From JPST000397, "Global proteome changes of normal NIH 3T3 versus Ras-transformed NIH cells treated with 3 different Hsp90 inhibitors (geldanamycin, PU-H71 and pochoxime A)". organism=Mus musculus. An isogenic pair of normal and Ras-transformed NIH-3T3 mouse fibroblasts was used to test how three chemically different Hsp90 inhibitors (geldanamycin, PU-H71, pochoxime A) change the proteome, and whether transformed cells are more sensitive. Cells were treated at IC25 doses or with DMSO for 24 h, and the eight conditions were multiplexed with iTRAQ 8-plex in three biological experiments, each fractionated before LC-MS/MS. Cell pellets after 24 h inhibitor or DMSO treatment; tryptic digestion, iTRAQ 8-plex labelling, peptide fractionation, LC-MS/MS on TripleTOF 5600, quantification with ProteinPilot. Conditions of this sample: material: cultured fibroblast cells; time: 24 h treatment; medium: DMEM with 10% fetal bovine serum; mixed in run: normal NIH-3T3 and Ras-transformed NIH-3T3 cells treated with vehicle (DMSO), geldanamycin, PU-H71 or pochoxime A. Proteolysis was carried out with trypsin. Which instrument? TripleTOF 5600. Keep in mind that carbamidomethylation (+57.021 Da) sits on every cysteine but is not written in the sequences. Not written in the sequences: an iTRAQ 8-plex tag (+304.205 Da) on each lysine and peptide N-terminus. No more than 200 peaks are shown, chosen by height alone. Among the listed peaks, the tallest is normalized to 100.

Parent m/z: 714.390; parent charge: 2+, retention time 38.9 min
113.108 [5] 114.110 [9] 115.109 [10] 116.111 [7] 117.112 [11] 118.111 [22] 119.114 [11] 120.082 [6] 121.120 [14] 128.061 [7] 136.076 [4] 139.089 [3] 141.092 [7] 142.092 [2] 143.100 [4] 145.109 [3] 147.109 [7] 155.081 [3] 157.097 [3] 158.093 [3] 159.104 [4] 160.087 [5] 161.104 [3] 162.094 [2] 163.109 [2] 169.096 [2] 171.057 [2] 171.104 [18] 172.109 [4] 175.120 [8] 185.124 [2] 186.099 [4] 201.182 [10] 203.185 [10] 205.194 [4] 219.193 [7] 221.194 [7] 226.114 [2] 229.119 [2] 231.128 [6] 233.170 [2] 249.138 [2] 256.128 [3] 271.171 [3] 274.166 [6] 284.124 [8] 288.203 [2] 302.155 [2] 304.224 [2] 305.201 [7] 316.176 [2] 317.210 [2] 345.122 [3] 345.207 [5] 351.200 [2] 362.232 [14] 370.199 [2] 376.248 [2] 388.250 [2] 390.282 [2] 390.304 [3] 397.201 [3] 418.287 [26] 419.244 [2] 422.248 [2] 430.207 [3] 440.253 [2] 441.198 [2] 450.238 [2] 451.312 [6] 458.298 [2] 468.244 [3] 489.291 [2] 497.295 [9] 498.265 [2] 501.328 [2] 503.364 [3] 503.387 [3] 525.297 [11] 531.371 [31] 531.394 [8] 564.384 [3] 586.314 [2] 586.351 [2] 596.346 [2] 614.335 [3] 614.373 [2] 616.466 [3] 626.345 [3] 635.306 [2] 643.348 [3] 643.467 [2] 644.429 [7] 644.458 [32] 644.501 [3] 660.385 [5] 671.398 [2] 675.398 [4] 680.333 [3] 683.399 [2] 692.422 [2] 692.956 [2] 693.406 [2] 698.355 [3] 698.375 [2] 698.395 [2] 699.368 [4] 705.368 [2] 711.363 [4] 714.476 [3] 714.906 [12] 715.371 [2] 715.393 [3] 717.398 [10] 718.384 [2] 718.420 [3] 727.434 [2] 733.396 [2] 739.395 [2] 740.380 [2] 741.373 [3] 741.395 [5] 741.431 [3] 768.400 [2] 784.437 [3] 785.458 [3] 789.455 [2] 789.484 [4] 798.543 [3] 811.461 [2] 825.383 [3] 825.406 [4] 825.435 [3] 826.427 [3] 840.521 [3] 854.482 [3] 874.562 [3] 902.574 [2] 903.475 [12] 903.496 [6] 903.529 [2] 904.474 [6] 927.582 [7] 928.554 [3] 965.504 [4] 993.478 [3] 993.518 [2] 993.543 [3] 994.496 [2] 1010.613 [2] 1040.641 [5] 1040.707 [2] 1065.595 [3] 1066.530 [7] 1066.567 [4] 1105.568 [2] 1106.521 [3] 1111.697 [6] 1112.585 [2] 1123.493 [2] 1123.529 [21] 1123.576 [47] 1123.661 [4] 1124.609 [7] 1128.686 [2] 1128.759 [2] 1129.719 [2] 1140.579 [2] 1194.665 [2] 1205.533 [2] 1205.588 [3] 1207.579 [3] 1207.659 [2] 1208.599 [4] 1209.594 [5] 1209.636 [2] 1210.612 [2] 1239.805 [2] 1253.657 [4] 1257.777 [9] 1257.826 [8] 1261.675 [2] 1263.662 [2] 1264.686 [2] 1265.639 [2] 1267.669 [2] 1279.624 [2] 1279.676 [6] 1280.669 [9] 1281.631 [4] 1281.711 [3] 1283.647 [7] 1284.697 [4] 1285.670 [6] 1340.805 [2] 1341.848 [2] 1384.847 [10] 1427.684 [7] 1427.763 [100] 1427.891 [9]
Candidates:
- GYWGGPAFLR, probability 90%
Explained intensity: 30%
Cleavages seen: 8 of 9
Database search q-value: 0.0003
Protein match: Sulfide:quinone oxidoreductase, mitochondrial (Sqor, Q9R112)
Location: 433-442
Residues whose order the peaks leave open: P6-A7
Peak identities: 1427.763: precursor, 118.111: reporter, 121.120: reporter, 362.232: b1, 903.475: y8, 119.114: reporter, 525.297: b2, 117.112: reporter, 115.109: reporter, 717.398: y7, 497.295: a2, 114.110: reporter, 175.120: y1, 116.111: reporter, 1066.530: y9, 904.474: y8 M+1, 660.385: y6, 113.108: reporter, 711.363: b3, 825.406: b5, 965.504: a7, 1253.657: b9, 136.076: imm Y, 643.348: y6-17, 158.093: y1-17, 271.171: y2-17, 1140.579: b8, 288.203: y2, 768.400: b4, 993.518: b7, 705.368: precursor-18(2+)